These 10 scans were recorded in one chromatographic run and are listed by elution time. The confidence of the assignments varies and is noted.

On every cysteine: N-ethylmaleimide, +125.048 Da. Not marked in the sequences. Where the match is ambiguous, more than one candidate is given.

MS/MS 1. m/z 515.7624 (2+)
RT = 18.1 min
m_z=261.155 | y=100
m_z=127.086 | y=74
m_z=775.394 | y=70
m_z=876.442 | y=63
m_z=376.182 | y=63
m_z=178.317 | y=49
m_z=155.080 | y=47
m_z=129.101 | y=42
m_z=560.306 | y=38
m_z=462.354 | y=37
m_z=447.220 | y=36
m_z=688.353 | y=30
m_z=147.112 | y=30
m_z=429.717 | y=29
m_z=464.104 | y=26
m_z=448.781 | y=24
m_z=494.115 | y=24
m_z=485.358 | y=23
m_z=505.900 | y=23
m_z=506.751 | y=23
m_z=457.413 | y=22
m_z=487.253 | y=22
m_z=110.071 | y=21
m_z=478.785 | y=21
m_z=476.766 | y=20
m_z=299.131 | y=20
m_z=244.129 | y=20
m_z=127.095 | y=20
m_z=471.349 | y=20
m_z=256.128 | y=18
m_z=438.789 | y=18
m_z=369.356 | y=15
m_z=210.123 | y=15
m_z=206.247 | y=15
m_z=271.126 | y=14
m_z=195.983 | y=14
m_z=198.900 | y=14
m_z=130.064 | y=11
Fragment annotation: none made
Candidate sequences: unassigned

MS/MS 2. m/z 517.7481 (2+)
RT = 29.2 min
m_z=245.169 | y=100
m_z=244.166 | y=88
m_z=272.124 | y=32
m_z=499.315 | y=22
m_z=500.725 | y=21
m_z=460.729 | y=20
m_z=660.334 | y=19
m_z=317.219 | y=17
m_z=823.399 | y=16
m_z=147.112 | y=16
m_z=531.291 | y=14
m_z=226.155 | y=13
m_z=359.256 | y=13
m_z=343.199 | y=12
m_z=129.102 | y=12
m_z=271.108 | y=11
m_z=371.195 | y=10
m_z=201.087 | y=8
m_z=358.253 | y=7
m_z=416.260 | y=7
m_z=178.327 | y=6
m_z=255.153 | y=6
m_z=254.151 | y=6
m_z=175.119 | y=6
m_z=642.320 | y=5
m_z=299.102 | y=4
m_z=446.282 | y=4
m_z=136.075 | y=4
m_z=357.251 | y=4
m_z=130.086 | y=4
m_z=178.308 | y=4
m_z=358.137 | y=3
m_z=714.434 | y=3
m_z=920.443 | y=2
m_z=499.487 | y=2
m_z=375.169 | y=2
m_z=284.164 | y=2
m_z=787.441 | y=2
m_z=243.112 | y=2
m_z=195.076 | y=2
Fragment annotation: y1 +R at 175.12, y3 +QL at 416.26, y4 +D at 531.29, y5 +E at 660.33, y6 +Y at 823.40, y7 +P at 920.44, y7(2+) at 460.73, b3 +NPY at 375.17, y5-18 at 642.32, b2-17 at 195.08, b3-17 at 358.14, imm(Y) at 136.08
Candidate sequences:
1. NPYEDQLR: 0.98
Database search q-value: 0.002 | Order taken from the database: Q6-L7

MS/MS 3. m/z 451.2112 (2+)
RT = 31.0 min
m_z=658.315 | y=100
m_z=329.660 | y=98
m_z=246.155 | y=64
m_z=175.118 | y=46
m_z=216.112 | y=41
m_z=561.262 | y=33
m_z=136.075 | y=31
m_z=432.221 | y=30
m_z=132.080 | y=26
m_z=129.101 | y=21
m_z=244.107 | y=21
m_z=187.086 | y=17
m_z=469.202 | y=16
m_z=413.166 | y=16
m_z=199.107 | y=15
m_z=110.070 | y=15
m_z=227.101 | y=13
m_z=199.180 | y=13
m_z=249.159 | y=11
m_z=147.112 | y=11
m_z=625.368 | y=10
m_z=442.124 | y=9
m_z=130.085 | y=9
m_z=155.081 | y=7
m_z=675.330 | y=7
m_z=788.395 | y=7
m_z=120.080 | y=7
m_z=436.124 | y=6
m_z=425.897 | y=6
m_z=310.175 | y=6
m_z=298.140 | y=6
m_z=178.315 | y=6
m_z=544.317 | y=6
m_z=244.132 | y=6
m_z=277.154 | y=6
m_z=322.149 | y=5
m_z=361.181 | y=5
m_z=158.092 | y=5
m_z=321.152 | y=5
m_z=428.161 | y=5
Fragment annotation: y1 +R at 175.12, y2 +A at 246.16, y3 +D at 361.18, y4 +A at 432.22, y5 +E at 561.26, y6 +P at 658.32, y6(2+) at 329.66, b2 +GW at 244.11, y1-17 at 158.09, y6-17(2+) at 321.15, a2 at 216.11, int PE-28 at 199.11, int PE at 227.10, int PEA at 298.14, int PEAD at 413.17
Candidate sequences:
1. GWPEADAR: 0.98
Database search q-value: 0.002 | Order taken from the database: G1-W2

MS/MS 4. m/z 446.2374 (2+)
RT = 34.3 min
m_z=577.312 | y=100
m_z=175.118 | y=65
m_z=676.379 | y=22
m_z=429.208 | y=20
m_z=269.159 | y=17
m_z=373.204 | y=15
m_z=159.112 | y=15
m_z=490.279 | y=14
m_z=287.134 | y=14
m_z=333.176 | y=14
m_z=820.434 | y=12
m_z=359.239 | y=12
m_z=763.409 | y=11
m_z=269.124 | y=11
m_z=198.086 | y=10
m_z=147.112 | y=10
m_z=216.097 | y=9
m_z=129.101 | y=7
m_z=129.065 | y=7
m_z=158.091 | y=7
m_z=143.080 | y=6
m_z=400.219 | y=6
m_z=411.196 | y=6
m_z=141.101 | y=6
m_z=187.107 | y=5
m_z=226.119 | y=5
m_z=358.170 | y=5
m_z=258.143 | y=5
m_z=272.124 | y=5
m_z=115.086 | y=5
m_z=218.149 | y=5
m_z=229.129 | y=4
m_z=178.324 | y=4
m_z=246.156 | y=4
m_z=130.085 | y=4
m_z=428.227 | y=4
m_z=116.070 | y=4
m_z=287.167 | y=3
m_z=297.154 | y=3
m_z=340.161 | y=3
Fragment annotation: y1 +R at 175.12, y2 +A at 246.16, y3 +L at 359.24, y4 +M at 490.28, y5 +S at 577.31, y6 +V at 676.38, y7 +S at 763.41, y8 +G at 820.43, b2 +AG at 129.07, b3 +S at 216.10, y1-17 at 158.09, y2-17 at 229.13, y7-18(2+) at 373.20, b3-18 at 198.09, b4-18 at 297.15, int SV-28 at 159.11, int SV at 187.11
Candidate sequences:
1. AGSVSMLAR: 0.99
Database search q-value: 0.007 | Order taken from the database: none

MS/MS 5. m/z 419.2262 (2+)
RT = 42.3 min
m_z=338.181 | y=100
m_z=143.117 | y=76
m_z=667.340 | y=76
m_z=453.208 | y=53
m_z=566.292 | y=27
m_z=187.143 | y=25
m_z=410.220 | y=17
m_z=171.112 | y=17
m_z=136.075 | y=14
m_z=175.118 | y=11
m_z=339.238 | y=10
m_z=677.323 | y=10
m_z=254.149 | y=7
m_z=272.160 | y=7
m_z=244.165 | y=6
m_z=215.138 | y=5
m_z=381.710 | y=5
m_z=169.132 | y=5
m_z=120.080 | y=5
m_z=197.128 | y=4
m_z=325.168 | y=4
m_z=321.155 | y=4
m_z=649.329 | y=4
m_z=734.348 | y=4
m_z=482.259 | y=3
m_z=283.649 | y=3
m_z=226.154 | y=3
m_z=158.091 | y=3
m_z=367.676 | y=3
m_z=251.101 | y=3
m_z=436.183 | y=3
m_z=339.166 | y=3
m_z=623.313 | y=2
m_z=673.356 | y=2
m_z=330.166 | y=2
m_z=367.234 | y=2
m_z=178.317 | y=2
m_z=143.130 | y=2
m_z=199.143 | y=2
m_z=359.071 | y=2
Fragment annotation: y1 +R at 175.12, y2 +Y at 338.18, y3 +D at 453.21, y4 +I at 566.29, y4(2+) at 283.65, y5 +T at 667.34, b2 +GL at 171.11, b3 +T at 272.16, y1-17 at 158.09, y2-17 at 321.16, y3-17 at 436.18, y5-18 at 649.33, y5-18(2+) at 325.17, y6-18(2+) at 381.71, b3-18 at 254.15, b4-18 at 367.23, b5-18 at 482.26, a2 at 143.12, a3 at 244.17, precursor-18(2+) at 410.22, int LT-28 at 187.14, int LT-18 at 197.13, int LT at 215.14, int TID at 330.17, imm(Y) at 136.08
Candidate sequences:
1. GLTIDYR: 0.90
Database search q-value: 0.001 | Order taken from the database: G1-L2

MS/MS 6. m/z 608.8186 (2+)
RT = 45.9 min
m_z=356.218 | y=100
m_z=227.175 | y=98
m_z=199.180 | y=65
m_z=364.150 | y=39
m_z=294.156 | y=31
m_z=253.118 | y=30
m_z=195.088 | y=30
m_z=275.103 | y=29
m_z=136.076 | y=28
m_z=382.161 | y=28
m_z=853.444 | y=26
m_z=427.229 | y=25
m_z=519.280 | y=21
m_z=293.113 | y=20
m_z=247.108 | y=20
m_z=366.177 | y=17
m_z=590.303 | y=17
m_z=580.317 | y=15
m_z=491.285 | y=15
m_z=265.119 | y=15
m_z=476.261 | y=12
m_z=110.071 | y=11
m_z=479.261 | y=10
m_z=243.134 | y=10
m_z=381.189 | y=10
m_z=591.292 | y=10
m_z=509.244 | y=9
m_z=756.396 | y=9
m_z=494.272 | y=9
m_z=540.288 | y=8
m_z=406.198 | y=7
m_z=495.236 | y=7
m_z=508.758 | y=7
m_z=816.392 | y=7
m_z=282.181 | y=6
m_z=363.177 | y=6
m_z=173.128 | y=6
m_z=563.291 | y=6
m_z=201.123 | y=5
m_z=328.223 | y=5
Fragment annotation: none made
Candidate sequences:
1. TAANVQAWVEK: 0.55

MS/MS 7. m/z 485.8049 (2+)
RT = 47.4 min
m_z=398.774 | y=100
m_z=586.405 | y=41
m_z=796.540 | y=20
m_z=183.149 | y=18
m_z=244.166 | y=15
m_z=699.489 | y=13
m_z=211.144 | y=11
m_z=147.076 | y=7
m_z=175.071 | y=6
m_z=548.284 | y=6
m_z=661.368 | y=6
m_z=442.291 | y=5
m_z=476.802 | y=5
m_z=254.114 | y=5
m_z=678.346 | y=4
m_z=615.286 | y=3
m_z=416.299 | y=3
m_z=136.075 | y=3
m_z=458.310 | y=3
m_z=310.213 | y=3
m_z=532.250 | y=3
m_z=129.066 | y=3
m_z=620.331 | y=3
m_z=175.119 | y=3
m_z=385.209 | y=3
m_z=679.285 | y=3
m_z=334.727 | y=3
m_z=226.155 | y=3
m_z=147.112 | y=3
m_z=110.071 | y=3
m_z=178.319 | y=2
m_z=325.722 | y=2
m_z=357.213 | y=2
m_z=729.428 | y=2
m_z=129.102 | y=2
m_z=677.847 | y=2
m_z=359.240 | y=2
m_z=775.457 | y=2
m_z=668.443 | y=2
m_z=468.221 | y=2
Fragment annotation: none made
Candidate sequences: unassigned

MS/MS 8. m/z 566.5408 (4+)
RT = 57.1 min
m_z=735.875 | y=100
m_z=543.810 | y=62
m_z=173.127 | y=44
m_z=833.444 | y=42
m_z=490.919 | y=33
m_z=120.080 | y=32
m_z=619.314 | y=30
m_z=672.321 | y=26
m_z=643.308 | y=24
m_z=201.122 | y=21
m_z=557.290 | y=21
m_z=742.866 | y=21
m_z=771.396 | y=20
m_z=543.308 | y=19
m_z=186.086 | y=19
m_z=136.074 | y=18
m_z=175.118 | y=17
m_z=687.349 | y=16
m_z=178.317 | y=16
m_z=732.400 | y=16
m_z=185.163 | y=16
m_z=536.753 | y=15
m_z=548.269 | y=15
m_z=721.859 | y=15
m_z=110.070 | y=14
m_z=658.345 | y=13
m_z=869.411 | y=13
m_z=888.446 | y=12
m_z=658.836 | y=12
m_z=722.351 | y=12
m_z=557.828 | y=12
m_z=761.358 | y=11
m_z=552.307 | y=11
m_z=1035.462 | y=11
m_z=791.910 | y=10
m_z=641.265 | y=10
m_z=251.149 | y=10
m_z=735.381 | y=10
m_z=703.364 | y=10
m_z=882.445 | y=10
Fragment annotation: y1 +R at 175.12, y6 at 658.35, y8 +SH at 882.45, y12(2+) at 658.84, y13(2+) +G at 687.35, y14(2+) +P at 735.88, y14(3+) at 490.92, y15(2+) +A at 771.40, y17(2+) +SF at 888.45, b2 +TV at 201.12, b6-18 at 557.29, a2 at 173.13, imm(H) at 110.07, imm(F) at 120.08
Candidate sequences:
1. TVSSISFAPGPLSHSHPDLSAR: 0.90
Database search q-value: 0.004 | Order taken from the database: T1-V2, S3-I5, S6-F7, P11-H14, S15-H16, P17-A21

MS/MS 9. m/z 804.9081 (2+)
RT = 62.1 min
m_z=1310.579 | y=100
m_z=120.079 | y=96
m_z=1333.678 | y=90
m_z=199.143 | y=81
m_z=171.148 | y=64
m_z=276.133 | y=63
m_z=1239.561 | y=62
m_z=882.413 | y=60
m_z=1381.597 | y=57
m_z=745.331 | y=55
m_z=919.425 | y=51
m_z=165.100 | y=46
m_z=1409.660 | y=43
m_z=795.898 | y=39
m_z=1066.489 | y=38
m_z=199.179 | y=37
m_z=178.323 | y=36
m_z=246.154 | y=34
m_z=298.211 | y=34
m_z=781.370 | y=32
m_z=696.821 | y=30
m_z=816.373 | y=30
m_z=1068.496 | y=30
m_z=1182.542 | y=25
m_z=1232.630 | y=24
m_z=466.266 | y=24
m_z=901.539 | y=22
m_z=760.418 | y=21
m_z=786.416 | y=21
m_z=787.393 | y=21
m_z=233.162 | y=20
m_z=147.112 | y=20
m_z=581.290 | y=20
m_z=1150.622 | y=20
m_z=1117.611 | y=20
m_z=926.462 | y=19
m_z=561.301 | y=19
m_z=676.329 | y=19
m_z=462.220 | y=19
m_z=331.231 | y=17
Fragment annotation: y1 +K at 147.11, y3 +LA at 331.23, y9 at 901.54, y11 +TD at 1117.61, y12 +D at 1232.63, y13 +T at 1333.68, b2 +FQ at 276.13, precursor-18(2+) at 795.90, imm(F) at 120.08
Candidate sequences:
1. FQTDTDTEVAAVLAK: 0.90
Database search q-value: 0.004 | Order taken from the database: F1-Q2, T5-D6, T7-V12, L13-A14
Likely co-fragmented peptide: VVVAGNWTAEDFATK/2 at m/z 804.41, with b2 at 199.14, b3 at 298.21, y4 at 466.27, y5 at 581.29, y7 at 781.37, y8 at 882.41, y9 at 1068.50, y10 at 1182.54, y11 at 1239.56, y13 at 1409.66

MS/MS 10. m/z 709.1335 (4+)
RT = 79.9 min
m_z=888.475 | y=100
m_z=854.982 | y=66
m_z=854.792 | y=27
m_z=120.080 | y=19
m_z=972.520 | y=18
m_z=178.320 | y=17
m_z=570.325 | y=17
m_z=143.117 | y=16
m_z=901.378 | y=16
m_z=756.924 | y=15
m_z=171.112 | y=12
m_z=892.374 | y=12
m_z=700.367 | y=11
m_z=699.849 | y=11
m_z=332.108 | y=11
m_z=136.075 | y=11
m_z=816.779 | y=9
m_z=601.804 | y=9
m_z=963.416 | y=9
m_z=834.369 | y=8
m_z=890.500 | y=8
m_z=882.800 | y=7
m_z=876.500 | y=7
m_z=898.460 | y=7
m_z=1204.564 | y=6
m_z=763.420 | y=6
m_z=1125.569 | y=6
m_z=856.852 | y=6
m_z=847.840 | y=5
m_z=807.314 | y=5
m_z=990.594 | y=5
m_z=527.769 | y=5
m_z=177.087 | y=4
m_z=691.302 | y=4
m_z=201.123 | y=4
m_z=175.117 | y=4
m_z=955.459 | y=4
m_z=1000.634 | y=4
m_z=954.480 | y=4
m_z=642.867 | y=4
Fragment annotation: y1 +R at 175.12, y11(2+) at 642.87, y13(2+) +LD at 756.92, y15(2+) +PV at 854.98, y15(3+) at 570.33, y16(2+) +A at 890.50, y22(3+) at 816.78, y23(3+) +N at 854.79, y24(3+) +T at 888.48, b2 +AV at 171.11, b10(2+) at 527.77, b11 +A at 1125.57, a2 at 143.12, int VT at 201.12
Candidate sequences:
1. AVTNGRPTEQAPVLDSAIEELLPTRR: 0.90
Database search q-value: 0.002 | Order taken from the database: A1-V2, G5-Q10, P12-V13, L14-D15, S16-R25

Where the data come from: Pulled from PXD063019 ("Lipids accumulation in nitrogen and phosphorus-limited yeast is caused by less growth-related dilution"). Species in the dataset: Yarrowia lipolytica and Rhodotorula toruloides. Experimental condition: strain: IFO0880; material: cells; method: label-free data-dependent acquisition, Orbitrap Fusion Lumos. The protease here was trypsin. Fragmentation was done with HCD.